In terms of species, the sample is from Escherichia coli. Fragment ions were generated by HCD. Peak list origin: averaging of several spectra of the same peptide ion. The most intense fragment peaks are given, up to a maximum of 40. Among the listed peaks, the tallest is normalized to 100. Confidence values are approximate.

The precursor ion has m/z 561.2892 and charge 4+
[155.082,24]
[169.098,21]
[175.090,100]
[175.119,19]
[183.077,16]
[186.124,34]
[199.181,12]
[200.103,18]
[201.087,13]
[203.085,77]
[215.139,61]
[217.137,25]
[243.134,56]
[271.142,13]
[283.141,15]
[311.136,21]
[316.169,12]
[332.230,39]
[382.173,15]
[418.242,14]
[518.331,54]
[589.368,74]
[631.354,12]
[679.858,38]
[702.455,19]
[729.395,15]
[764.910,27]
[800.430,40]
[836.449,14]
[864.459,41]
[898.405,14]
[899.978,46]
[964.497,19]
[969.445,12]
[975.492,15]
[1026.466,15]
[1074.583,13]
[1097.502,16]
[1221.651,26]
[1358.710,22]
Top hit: LKSEYNVEAVYESVNVATAR
Confidence: 60%
Peak assignments:
m/z 175.119: y1
m/z 418.242: y4
m/z 631.354: y6
m/z 316.169: y6++
m/z 800.430: y8-NH3